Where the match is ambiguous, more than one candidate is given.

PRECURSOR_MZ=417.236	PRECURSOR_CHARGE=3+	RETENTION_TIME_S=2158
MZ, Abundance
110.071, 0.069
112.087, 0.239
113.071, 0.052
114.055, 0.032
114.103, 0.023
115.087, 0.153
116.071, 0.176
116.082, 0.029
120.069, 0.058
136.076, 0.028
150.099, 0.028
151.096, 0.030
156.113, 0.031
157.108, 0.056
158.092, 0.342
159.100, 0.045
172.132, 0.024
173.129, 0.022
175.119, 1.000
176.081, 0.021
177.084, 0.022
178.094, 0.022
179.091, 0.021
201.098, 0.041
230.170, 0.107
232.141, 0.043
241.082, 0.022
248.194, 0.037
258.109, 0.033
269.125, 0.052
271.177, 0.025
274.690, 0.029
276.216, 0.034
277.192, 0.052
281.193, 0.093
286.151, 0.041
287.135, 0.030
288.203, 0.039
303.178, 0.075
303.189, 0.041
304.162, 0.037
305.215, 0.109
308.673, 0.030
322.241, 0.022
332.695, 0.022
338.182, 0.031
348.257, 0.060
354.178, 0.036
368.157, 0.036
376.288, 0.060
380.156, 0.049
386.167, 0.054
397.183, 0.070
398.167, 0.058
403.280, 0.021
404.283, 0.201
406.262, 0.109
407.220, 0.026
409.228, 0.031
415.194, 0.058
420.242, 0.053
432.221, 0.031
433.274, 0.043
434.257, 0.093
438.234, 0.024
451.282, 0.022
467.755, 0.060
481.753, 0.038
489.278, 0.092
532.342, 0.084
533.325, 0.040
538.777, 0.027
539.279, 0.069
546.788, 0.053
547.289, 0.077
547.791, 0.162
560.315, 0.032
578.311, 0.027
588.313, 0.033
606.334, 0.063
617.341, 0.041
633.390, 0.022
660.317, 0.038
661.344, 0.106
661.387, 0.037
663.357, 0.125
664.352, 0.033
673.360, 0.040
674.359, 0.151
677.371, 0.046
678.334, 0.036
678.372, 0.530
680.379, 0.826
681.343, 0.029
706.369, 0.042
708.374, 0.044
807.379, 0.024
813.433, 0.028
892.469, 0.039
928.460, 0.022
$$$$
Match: [+304.2071]-DRGGAGGSLR
Probability: 0.99
Other contenders: none found
Molecular formula: C44[13C]7H89N17[15N]2O17
Share of listed intensity explained: 30%
Cleavages seen: 8 of 9
Precursor neutral mass: 1248.686 Da
Stretches of unproven order: none
Peak annotations:
175.119 y1
158.092 y1-NH3
112.087 imm. R-NH3
674.359 y8
305.215 intact tag
489.278 y5
157.108 y1-H2O
420.242 b1
617.341 y7
673.360 b4-NH3
288.203 y2
481.753 b8^2+
560.315 y6
308.673 b3-NH3^2+
813.433 y9-NH3
407.220 y9-NH3^2+
271.177 y2-NH3
438.234 b7^2+

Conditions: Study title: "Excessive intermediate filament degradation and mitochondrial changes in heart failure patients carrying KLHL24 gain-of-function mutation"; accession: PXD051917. The sample was obtained from Homo sapiens. Proteins were digested with trypsin. Peptides were fragmented with HCD and the spectra were recorded on Orbitrap Exploris 480.